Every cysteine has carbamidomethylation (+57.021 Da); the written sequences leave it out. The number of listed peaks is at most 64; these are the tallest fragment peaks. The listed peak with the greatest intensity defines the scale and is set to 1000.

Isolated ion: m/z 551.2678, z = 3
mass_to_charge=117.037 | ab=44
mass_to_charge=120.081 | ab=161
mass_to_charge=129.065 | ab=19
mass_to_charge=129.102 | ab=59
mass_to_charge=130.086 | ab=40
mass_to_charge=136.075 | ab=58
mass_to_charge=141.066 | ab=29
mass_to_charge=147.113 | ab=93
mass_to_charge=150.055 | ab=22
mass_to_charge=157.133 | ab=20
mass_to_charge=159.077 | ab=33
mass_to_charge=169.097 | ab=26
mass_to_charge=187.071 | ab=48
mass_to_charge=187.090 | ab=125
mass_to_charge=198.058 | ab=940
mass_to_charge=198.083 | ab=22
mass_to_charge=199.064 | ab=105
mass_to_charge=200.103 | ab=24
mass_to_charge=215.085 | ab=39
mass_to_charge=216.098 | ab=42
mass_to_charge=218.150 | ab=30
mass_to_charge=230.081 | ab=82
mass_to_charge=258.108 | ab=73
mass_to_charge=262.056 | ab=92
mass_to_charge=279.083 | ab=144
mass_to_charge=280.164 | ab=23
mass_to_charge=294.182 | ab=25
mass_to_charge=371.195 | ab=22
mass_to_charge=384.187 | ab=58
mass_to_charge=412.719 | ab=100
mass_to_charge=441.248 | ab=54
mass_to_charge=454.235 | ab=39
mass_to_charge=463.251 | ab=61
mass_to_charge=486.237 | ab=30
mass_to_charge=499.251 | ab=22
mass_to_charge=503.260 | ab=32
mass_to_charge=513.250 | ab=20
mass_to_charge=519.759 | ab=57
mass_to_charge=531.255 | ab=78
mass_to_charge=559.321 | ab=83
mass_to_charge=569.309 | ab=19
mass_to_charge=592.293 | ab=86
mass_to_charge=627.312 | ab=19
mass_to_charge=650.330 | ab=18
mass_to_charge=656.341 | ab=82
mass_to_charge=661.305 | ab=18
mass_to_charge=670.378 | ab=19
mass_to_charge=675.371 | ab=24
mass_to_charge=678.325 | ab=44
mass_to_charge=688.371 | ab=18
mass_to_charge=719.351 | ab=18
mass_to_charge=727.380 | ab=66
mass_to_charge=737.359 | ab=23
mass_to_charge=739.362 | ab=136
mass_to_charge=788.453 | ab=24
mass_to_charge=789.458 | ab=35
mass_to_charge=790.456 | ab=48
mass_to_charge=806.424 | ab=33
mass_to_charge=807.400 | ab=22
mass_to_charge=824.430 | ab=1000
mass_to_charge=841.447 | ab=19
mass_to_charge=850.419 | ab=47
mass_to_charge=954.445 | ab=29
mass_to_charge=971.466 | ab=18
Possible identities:
- ADALQAGASQFESSAAK (high, 99%)
Calculated mass: 1650.7849 Da; Share of listed intensity explained: 19%; Backbone bonds with an ion: 11 of 16; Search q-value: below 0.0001; Measured neutral mass: 1650.782 Da
Ion assignments:
120.081: F immonium
739.362: y7
147.113: y1
592.293: y6
258.108: b3
463.251: y5
129.102: y1-H2O
187.071: b2
130.086: y1-NH3
159.077: a2
218.150: y2
954.445: y9
499.251: b5
371.195: b4
513.250: y10^2
627.312: b7

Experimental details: The study's record names Homo sapiens and Mus musculus. Mouse cerebellum lysed in 8 M urea, in-solution trypsin digestion, label-free nLC-ESI-MS/MS on Orbitrap Exploris 480; sacsin immunoprecipitation eluates from differentiated SH-SY5Y cells analysed on Q Exactive HF. Sample details: strain: C57BL/6; material: cerebellum; genotype: Sacs knockout; extract: whole tissue lysate (8 M urea); method: Orbitrap Exploris 480. Digestion of the proteins employed trypsin. The experiment used HCD for fragmentation.